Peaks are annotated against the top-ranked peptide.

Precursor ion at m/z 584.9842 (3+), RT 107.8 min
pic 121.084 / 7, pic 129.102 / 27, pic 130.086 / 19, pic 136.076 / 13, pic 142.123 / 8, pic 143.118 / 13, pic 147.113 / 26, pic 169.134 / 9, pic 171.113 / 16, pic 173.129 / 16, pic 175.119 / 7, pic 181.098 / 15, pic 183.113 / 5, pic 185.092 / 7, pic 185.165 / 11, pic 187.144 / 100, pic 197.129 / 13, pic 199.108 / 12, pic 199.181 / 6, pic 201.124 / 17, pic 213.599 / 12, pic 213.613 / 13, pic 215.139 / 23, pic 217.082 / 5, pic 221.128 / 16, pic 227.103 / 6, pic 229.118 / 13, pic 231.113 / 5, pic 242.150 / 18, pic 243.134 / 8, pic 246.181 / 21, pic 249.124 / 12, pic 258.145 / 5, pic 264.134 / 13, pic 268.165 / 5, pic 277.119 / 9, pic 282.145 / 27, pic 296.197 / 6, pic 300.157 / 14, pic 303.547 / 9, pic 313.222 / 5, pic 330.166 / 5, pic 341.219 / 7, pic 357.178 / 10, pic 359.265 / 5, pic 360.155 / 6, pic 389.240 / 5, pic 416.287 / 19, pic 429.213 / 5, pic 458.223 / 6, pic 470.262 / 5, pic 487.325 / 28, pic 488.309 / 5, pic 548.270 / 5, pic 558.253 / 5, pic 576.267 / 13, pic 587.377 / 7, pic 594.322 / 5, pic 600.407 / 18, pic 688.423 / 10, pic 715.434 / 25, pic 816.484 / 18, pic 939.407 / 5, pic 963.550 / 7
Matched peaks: 147.113: y1 +K; 246.181: y2 +V; 359.265: y3 +I; 416.287: y4 +G; 487.325: y5 +A; 600.407: y6 +I; 715.434: y7 +D; 816.484: y8 +T; 963.550: y9 +F; 215.139: b2 +TL; 129.102: y1-H2O; 130.086: y1-NH3; 197.129: b2-H2O; 187.144: a2; 242.150: int IAG; 282.145: int PTT-H2O; 300.157: int PTT; 330.166: int TDI; 341.219: int AGIV; 357.178: int DIAG; 576.267: int PTTFE
Assignment: TLPTTFEFTDIAGIVK
P(correct): 90%
Alternatives: TIPTTFEFTDIAGIVK, 10%
I/L variants: identical fragment masses.
Chemical formula: C82H129N17O25 | Monoisotopic mass: 1751.9346 Da | Share of listed intensity explained: 54% | Cleavages seen: 10 of 15 | Order not fixed by the main ion series: T1-L2, P3-E7

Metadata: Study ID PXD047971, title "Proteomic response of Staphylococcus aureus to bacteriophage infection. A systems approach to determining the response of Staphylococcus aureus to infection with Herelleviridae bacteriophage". Source organism: Staphylococcus aureus. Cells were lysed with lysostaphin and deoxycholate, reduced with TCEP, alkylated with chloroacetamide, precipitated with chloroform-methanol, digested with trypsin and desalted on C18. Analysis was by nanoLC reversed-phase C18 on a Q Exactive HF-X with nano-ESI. Recorded for this sample: strain: SA191REV (sequence type 239); material: cells; medium: LB. Peptides were generated by digestion with trypsin.